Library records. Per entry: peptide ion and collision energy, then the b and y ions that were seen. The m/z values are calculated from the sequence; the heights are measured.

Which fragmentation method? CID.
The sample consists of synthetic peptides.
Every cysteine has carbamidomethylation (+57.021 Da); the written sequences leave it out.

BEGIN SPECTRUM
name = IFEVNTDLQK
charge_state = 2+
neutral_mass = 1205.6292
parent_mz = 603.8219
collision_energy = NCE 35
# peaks
261.160	0.38 b2
275.171	0.02 y2
388.255	0.07 y3
390.202	0.25 b3
473.746	0.05 y8^2
489.271	0.18 b4
503.282	0.29 y4
547.280	0.24 y9^2
704.361	0.04 b6
718.373	0.53 y6
817.441	0.49 y7
819.388	0.04 b7
932.472	0.04 b8
946.484	1.00 y8
1060.531	0.09 b9
1093.552	0.11 y9
END SPECTRUM

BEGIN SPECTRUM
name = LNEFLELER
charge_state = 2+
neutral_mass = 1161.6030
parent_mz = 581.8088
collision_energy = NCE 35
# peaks
175.119	0.05 y1
228.134	0.35 b2
304.162	0.20 y2
357.177	0.30 b3
417.246	0.39 y3
468.245	0.02 y7^2
504.245	0.26 b4
525.267	0.11 y8^2
546.288	0.85 y4
617.329	0.21 b5
659.372	1.00 y5
746.372	0.13 b6
806.441	0.87 y6
859.456	0.08 b7
935.483	0.92 y7
988.499	0.07 b8
1049.526	0.10 y8
END SPECTRUM

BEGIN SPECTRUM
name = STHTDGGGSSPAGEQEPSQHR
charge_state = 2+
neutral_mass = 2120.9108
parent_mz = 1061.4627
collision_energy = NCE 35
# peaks
312.178	0.05 y2
427.194	0.06 b4
527.268	0.08 y4
542.221	0.56 b5
556.734	0.04 b13^2
624.321	1.00 y5
661.808	0.06 y12^2
713.285	0.14 b8
753.364	0.19 y6
762.345	0.04 y15^2
790.856	0.10 y16^2
800.317	0.07 b9
881.422	0.15 y7
887.349	0.22 b10
898.893	0.10 y18^2
967.423	0.45 y19^2
984.402	0.06 b11
1010.465	0.32 y8
1017.947	0.14 y20^2
1138.524	0.07 y10
1235.576	0.74 y11
1241.503	0.19 b14
1322.608	0.13 y12
1369.562	0.06 b15
1409.640	0.11 y13
1466.662	0.29 y14
1498.604	0.35 b16
1523.683	0.09 y15
1580.705	0.60 y16
1595.657	0.05 b17
1682.689	0.03 b18
1695.732	0.20 y17
1796.779	0.14 y18
1810.747	0.03 b19
1947.806	0.04 b20
END SPECTRUM

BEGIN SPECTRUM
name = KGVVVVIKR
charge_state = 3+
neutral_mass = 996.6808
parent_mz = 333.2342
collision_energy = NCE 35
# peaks
143.100	0.05 b3^2
175.119	0.09 y1
208.653	0.09 y3^2
258.187	0.14 y4^2
303.214	0.14 y2
307.721	0.06 y5^2
357.255	0.15 y6^2
384.261	0.06 b4
406.789	0.12 y7^2
416.298	0.34 y3
435.300	1.00 y8^2
483.329	0.08 b5
515.366	0.15 y4
582.397	0.03 b6
614.435	0.06 y5
END SPECTRUM

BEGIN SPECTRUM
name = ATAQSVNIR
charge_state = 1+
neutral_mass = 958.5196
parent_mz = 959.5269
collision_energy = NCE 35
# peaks
288.203	0.18 y2
372.188	0.30 b4
402.246	0.23 y3
459.220	0.14 b5
501.314	0.51 y4
558.288	0.24 b6
588.346	0.48 y5
672.331	0.49 b7
716.405	0.40 y6
785.415	1.00 b8
787.442	0.75 y7
888.490	0.13 y8
END SPECTRUM

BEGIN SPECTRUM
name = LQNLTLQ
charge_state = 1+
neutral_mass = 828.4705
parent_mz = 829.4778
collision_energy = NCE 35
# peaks
242.150	0.02 b2
260.160	0.02 y2
356.193	0.10 b3
361.208	0.02 y3
469.277	0.15 b4
474.292	0.05 y4
570.325	0.40 b5
588.335	0.17 y5
683.409	1.00 b6
716.394	0.02 y6
END SPECTRUM

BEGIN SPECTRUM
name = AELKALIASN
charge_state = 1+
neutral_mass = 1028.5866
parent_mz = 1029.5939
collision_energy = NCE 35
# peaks
314.171	0.01 b3
442.266	0.02 b4
513.303	0.10 b5
588.335	0.01 y6
626.387	0.29 b6
716.430	0.06 y7
739.471	1.00 b7
810.508	0.94 b8
829.514	0.28 y8
897.540	0.85 b9
958.557	0.03 y9
END SPECTRUM

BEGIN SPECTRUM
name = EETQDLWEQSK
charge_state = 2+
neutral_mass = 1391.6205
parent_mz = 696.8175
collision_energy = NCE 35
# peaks
234.145	0.08 y2
259.092	0.03 b2
339.166	0.01 y5^2
360.140	0.01 b3
362.203	0.12 y3
453.222	0.03 y7^2
488.199	0.01 b4
491.246	0.73 y4
517.251	0.05 y8^2
567.775	0.32 y9^2
603.226	0.04 b5
677.325	1.00 y5
716.310	0.06 b6
790.409	0.24 y6
902.389	0.10 b7
905.436	0.41 y7
1031.432	0.04 b8
1033.495	0.08 y8
1134.543	0.14 y9
1159.490	0.04 b9
1246.522	0.02 b10
END SPECTRUM

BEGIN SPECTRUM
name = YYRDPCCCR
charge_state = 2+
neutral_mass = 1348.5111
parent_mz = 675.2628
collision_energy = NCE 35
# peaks
299.635	0.05 b4^2
327.134	0.02 b2
483.235	0.04 b3
495.180	0.01 y3
512.200	0.01 y7^2
593.731	0.02 y8^2
598.262	0.80 b4
655.211	0.02 y4
752.264	1.00 y5
855.345	0.02 b6
867.291	0.06 y6
1015.376	0.01 b7
1175.407	0.02 b8
END SPECTRUM

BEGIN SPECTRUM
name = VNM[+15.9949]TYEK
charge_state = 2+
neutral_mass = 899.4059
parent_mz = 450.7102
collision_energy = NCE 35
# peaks
147.113	0.14 y1
214.119	0.33 b2
270.637	0.03 y4^2
276.155	0.24 y2
344.155	0.13 y5^2
361.154	0.10 b3
401.176	0.59 y6^2
439.219	0.43 y3
462.202	0.11 b4
540.266	0.48 y4
625.265	0.21 b5
687.302	1.00 y5
754.308	0.19 b6
801.345	0.75 y6
END SPECTRUM

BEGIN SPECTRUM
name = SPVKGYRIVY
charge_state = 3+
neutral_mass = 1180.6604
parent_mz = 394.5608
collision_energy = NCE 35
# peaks
182.081	0.24 y1
185.092	0.38 b2
275.671	0.01 y4^2
281.150	0.04 y2
284.160	0.04 b3
316.674	0.05 b6^2
357.203	0.02 y5^2
385.713	0.24 y6^2
394.234	0.01 y3
412.255	0.01 b4
449.761	0.06 y7^2
451.266	0.08 b8^2
469.277	0.01 b5
499.295	0.56 y8^2
500.801	1.00 b9^2
547.821	0.29 y9^2
770.420	0.03 y6
END SPECTRUM